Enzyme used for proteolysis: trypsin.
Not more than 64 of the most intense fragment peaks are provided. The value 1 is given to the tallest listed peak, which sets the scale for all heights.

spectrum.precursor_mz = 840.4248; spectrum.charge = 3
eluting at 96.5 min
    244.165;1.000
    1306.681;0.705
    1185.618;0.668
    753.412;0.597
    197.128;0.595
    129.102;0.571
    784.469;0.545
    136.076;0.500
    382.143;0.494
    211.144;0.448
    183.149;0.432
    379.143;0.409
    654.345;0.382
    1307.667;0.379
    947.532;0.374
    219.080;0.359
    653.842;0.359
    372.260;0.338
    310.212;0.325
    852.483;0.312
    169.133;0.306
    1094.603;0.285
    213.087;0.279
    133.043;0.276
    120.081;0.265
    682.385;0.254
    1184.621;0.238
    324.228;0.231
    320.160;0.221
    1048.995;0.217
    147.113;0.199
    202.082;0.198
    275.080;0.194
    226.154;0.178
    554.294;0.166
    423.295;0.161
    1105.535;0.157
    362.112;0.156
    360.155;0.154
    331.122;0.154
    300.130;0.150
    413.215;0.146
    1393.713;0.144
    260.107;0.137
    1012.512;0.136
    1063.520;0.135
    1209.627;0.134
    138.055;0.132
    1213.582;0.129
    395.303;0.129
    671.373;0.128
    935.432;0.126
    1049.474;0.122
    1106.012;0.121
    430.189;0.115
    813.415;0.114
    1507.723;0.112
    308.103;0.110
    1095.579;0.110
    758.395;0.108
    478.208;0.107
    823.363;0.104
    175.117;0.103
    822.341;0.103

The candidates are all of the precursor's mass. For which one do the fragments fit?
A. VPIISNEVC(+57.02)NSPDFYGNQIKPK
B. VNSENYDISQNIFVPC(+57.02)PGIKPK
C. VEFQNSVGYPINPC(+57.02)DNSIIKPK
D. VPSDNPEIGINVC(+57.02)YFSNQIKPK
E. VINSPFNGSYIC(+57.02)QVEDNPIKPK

A, i.e. VPIISNEVC(+57.02)NSPDFYGNQIKPK. The number of matched b and y ions is 19 for A, 5 for B, 3 for C, 4 for D and 3 for E.

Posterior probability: 98%
Fragment ions: 147.113 (y1); 244.165 (y2); 372.260 (y3); 784.469 (y7); 947.532 (y8); 1094.603 (y9); 1209.627 (y10); 1306.681 (y11); 653.842 (y11++); 1393.713 (y12); 1048.995 (y18++); 1105.535 (y19++); 197.128 (b2); 310.212 (b3); 423.295 (b4); 753.412 (b7); 852.483 (b8); 1012.512 (b9); 1213.582 (b11); 129.102 (y1-H2O); 226.154 (y2-H2O); 169.133 (a2); 395.303 (a4); 183.149 (internal-PI-CO); 202.082 (internal-SN); 211.144 (internal-PI); 213.087 (internal-PD); 260.107 (internal-VC(+57.02)); 275.080 (internal-C(+57.02)N); 300.130 (internal-GNQ); 324.228 (internal-PII); 331.122 (internal-SNE); 360.155 (internal-PDF); 362.112 (internal-C(+57.02)NS); 413.215 (internal-GNQI); 654.345 (internal-PIISNE); 120.081 (imm F); 133.043 (imm C(cam)); 136.076 (imm Y)